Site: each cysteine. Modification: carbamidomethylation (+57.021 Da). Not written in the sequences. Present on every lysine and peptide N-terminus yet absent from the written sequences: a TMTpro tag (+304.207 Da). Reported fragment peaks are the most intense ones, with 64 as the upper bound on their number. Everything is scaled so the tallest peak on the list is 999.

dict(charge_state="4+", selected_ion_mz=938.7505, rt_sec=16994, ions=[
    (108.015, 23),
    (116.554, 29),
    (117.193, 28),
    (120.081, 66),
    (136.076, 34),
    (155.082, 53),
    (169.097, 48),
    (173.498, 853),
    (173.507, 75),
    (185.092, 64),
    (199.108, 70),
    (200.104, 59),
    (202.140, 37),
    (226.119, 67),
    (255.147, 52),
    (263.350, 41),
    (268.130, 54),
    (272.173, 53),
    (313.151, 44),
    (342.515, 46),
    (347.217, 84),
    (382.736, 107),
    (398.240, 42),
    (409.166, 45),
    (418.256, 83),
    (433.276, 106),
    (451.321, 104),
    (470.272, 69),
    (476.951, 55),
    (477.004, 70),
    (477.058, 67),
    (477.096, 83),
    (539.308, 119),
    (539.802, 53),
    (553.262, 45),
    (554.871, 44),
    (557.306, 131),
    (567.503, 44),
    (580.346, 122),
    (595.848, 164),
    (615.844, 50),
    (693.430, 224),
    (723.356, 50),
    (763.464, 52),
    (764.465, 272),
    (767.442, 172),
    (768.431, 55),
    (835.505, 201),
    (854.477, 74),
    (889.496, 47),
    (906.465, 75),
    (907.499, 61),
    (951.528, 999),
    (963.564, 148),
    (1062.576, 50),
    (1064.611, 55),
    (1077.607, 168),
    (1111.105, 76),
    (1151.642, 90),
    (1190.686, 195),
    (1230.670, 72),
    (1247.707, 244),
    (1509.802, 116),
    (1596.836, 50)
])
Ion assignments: 120.081 = immonium F | 155.082 = int GP | 169.097 = int PA | 185.092 = int SP | 199.108 = int PT | 200.104 = int AQ | 226.119 = int GPA | 255.147 = y2-NH3 | 272.173 = y2 | 313.151 = int GPAS | 433.276 = b1 | 470.272 = y4 | 557.306 = y5 | 580.346 = b2 | 693.430 = b3 | 764.465 = b4 | 767.442 = y7 | 835.505 = b5 | 854.477 = y8 | 951.528 = y9 | 963.564 = b6 | 1064.611 = y10 | 1077.607 = b7 | 1151.642 = y11 | 1190.686 = b8 | 1230.670 = b9-NH3 | 1247.707 = b9 | 1509.802 = y15 | 1596.836 = y16
Ranked matches: {"QFIAAQNLGPASGLPTPTSSPSSSSLPSPLSPTPR": "firm, 99%"}
Intensity explained: 58%
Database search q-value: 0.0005
From protein: Palladin (Palld, Q9ET54)
Position in protein: 752-786
Protein's organism: Mus musculus
Stretches of unproven order: P10-S19, P21-S24, P29-L30, P32-T33, P34-R35

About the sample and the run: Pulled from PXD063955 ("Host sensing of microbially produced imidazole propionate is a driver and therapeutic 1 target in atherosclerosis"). The sample analysed here came from Mus musculus. Enzyme used for proteolysis: trypsin. Note that the data were acquired on Orbitrap Fusion with HCD fragmentation.